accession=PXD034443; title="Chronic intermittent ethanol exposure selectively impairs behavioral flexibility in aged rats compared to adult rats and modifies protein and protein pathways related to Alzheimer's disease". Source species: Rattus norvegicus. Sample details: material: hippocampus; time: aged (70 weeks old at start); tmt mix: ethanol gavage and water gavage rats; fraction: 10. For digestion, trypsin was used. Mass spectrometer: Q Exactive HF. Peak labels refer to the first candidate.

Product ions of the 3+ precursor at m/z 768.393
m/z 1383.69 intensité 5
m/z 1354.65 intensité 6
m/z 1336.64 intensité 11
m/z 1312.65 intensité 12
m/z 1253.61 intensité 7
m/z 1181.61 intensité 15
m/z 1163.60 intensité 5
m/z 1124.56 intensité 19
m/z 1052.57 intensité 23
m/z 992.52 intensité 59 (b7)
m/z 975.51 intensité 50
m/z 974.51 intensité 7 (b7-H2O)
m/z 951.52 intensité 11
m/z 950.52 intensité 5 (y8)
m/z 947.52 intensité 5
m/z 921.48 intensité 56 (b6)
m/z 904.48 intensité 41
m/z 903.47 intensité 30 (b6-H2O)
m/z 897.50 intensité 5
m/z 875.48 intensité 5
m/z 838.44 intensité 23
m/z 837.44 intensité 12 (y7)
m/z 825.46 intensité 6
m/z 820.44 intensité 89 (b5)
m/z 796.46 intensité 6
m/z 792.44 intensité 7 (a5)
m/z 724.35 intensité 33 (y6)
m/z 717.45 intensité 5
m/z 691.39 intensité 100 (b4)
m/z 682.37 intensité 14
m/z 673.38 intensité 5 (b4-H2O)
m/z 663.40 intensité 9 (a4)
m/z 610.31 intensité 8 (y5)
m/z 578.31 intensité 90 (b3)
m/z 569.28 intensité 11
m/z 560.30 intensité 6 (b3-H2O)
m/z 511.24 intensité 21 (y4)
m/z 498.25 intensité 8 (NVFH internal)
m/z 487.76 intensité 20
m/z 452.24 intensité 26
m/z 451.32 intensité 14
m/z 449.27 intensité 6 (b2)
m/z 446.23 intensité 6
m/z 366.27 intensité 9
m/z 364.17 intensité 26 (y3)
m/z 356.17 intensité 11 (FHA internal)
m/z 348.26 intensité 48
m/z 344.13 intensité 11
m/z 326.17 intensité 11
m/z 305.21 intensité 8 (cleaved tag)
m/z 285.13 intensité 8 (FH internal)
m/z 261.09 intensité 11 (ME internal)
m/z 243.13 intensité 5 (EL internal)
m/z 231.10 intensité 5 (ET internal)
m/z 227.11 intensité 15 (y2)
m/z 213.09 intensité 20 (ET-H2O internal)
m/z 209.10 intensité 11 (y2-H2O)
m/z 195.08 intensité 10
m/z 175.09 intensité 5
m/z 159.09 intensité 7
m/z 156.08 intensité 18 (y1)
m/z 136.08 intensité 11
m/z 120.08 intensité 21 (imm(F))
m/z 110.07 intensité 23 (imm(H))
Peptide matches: {"[TMTpro]-GSELETAMETLINVFHAH": 0.99}
Elemental formula: C95[13C]7H160N24[15N]2O32S | Intensity explained: 61% | Bonds covered: 14 of 17 | Protein: Protein S100-A1 (S100a1, P35467) | Location: 2-19 | Order not shown by the fragments: G1-S2, M8-T10